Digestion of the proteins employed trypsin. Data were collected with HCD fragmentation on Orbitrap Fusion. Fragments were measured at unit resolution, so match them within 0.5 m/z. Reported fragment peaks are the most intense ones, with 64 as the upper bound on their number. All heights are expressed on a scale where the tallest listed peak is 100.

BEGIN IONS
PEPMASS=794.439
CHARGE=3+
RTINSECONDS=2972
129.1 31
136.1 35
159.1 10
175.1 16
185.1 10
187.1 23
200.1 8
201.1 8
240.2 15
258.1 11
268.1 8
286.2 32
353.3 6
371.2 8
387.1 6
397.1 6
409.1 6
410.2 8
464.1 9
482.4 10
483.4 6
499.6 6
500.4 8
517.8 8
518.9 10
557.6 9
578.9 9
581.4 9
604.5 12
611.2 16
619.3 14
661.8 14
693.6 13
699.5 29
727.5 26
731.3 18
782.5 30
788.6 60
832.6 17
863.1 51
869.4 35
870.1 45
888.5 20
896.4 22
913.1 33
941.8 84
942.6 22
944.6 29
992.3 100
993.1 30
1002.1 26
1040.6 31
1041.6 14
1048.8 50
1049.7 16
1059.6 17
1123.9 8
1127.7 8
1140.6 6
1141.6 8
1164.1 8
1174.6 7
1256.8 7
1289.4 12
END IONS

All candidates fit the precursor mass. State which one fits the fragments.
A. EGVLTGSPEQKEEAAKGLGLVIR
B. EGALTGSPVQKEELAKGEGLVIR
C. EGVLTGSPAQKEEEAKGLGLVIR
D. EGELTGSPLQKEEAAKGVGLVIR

Pick A, EGVLTGSPEQKEEAAKGLGLVIR. Matched fragment ions of the b and y series: 15 for A, 10 for B, 13 for C and 10 for D.

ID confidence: 0.99
Assignments: 159.1 (a(2)+) | 175.1 (y(1)+) | 187.1 (b(2)+) | 258.1 (a(3)+) | 268.1 (b(3)-H2O+) | 286.2 (b(3)+) | 387.1 (y(3)+) | 464.1 (y(9)++) | 482.4 (y(4)-H2O+ or b(5)-H2O+) | 499.6 (y(10)++) | 500.4 (y(4)+ or b(5)+) | 557.6 (y(5)+ or b(6)+) | 619.3 (b(12)-H2O++ or y(12)-H2O++) | 661.8 (y(19)+++) | 727.5 (y(7)+) | 788.6 (prec-H2O+++) | 869.4 (y(16)++) | 913.1 (y(17)++ or b(18)++) | 941.8 (y(18)++ or b(19)++) | 992.3 (y(19)++) | 1048.8 (y(20)++)